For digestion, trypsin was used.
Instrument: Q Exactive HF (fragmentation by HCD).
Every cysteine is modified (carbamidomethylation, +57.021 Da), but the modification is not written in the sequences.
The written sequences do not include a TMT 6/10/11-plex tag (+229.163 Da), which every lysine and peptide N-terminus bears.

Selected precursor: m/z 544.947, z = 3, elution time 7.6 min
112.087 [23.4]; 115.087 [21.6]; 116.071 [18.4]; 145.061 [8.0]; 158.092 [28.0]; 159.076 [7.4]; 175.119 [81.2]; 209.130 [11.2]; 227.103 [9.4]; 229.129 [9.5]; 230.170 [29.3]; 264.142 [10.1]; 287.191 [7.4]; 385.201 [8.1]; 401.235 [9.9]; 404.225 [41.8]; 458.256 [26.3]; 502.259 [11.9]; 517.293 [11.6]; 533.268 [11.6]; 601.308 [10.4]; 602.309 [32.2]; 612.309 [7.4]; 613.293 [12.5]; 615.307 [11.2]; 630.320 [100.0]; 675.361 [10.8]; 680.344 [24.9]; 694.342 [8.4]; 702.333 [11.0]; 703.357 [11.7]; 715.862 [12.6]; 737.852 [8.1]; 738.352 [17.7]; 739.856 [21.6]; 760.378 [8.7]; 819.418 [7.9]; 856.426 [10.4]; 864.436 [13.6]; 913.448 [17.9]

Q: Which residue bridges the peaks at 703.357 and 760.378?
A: The gap comes to 57.021. The residue that fits is glycine (G), residue mass 57.021.

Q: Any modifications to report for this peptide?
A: No, none to report.

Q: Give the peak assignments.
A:
m/z 175.119: y1
m/z 404.225: y4
m/z 533.268: y5
m/z 630.320: y6
m/z 287.191: b1
m/z 401.235: b3
m/z 458.256: b4
m/z 602.309: b6
m/z 703.357: b7
m/z 760.378: b8
m/z 502.259: b10²⁺
m/z 615.307: b12²⁺
m/z 694.342: b14²⁺
m/z 158.092: y1-NH3
m/z 229.129: y2-NH3
m/z 612.309: y6-H2O
m/z 613.293: y6-NH3
m/z 385.201: y7-NH3²⁺
m/z 856.426: y8-NH3
m/z 913.448: y9-NH3
m/z 675.361: a7
m/z 145.061: int. GS
m/z 159.076: int. GT
m/z 227.103: int. PE
m/z 112.087: imm R-NH3
m/z 230.170: cleaved tag

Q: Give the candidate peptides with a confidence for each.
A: GGGGSGTGSRPEGTAR
Conf.: confident

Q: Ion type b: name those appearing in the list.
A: b1, b3, b4, b6, b7, b8, b10, b12 and b14.